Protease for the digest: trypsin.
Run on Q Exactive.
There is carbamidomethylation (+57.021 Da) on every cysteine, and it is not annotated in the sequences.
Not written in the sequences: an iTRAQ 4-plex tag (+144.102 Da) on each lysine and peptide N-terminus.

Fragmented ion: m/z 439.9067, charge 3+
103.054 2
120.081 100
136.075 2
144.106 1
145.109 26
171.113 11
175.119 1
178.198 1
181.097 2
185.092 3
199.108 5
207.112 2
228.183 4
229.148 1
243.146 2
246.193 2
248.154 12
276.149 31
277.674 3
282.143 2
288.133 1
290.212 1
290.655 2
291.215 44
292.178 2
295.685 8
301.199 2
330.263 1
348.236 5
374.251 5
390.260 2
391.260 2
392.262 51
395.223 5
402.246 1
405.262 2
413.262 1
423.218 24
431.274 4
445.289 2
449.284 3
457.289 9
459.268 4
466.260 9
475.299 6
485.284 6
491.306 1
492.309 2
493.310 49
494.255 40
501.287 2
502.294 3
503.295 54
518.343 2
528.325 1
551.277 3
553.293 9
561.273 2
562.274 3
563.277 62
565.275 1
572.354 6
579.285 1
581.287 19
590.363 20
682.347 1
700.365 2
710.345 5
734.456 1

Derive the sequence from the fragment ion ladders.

Since the precursor at m/z 439.9067 has charge 3+, its neutral mass is 1316.698 Da.

We read the y series from the C-terminus, starting from water plus a proton (19.018):
y1 291.215: +272.197 = K(+144.10)
y2 392.262: +101.047 = T
y3 493.310: +101.048 = T
y4 590.363: +97.053 = P
Remaining mass between the last y ion and MH+: 727.34 = a stretch of undetermined residues

b series read N-terminus first; origin at a proton (1.007):
b1 276.149: +275.142 = M with the terminal +144.10
b2 423.218: +147.069 = F
b3 494.255: +71.037 = A
b4 581.287: +87.032 = S

Joining the ladders at b 581.287 and y 590.363: 147.06 = F

With a calculated mass of 1316.704 Da, MFASFPTTK is the matched peptide.

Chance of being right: 99%
What each peak is: imm(F) = 120.081; whole tag = 145.109; int PT-CO = 171.113; int PT-H2O = 181.097; int PT = 199.108; a1+ = 248.154; b1+ = 276.149; y1+ = 291.215; y4++ = 295.685; y2-H2O+ = 374.251; y2+ = 392.262; a2+ = 395.223; b2+ = 423.218; a3+ = 466.260; y3-H2O+ = 475.299; y3+ = 493.310; b3+ = 494.255; a4+ = 553.293; b4-H2O+ = 563.277; y4-H2O+ = 572.354; b4+ = 581.287; y4+ = 590.363; b5-H2O+ = 710.345